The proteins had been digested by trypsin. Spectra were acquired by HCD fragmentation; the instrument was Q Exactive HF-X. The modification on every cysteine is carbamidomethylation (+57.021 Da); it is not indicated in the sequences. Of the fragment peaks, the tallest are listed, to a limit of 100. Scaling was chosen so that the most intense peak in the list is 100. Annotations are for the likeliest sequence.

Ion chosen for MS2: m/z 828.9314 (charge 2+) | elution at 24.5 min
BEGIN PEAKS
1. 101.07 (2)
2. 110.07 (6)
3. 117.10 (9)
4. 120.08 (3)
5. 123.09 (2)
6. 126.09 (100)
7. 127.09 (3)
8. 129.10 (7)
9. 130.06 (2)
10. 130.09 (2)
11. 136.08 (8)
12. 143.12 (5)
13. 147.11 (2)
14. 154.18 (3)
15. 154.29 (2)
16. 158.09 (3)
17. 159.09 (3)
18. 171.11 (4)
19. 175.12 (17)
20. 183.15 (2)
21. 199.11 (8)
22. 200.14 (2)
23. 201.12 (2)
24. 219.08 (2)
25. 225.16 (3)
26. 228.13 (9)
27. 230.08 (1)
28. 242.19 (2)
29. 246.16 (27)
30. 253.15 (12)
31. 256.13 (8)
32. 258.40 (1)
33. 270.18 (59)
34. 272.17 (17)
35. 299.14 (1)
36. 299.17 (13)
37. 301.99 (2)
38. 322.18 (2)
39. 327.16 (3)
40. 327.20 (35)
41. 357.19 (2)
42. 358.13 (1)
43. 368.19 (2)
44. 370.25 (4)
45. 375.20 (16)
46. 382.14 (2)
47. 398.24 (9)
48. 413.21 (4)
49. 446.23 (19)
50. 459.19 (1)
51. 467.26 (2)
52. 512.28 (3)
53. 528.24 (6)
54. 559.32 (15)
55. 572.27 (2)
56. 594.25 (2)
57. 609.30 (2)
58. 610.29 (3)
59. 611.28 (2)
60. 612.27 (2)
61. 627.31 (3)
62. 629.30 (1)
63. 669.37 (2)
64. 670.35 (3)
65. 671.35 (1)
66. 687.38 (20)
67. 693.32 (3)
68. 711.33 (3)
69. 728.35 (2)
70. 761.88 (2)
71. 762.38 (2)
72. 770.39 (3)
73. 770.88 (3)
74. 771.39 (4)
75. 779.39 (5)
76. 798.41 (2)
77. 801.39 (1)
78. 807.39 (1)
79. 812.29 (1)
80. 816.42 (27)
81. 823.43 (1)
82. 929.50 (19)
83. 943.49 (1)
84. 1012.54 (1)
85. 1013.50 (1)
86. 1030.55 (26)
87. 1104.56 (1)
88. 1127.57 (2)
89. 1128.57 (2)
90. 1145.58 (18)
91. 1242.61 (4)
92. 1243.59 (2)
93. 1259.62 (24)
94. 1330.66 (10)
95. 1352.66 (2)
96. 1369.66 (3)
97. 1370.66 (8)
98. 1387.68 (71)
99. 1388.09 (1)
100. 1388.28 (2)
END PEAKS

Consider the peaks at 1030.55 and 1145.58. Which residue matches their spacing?
The residue matching the gap of 115.03 is aspartate (D), residue mass 115.03.

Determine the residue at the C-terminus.
R, arginine.

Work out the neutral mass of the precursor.
The m/z less the proton mass (1.00728), all multiplied by 2, is 1655.848 Da.

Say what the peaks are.
175.12  y1+ +R
246.16  y2+ +A
375.20  y3+ +E
446.23  y4+ +A
559.32  y5+ +L
687.38  y6+ +Q
816.42  y7+ +E
929.50  y8+ +L
1030.55  y9+ +T
1145.58  y10+ +D
1259.62  y11+ +N
1330.66  y12+ +A
1387.68  y13+ +G
779.39  y14++ +K(ac)
270.18  b2+ +VK(ac)
327.20  b3+ +G
398.24  b4+ +A
512.28  b5+ +N
627.31  b6+ +D
728.35  b7+ +T
158.09  y1-NH3+
357.19  y3-H2O+
669.37  y6-H2O+
670.35  y6-NH3+
798.41  y7-H2O+
1012.54  y9-H2O+
1127.57  y10-H2O+
1369.66  y13-H2O+
1370.66  y13-NH3+
770.39  y14-H2O++
770.88  y14-NH3++
253.15  b2-NH3+
609.30  b6-H2O+
610.29  b6-NH3+
711.33  b7-NH3+
823.43  b8-H2O+
242.19  a2+
370.25  a4+
200.14  K(ac)G-CO internal
228.13  K(ac)G internal
230.08  ND internal
299.17  K(ac)GA internal
358.13  GAND internal
413.21  K(ac)GAN internal
101.07  imm. Q
126.09  imm. K(ac)-NH3
143.12  imm. K(ac)
771.39  y14-NH3++ isotope
1128.57  y10-H2O+ isotope

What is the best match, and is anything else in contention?
VK(ac)GANDTLEQLAEAR - confident

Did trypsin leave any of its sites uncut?
The peptide contains none.

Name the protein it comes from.
Superoxide dismutase [Fe-Zn] 1 (sodF1, O51917), residues 37 to 51; the same sequence is also encoded elsewhere (other genes: 1).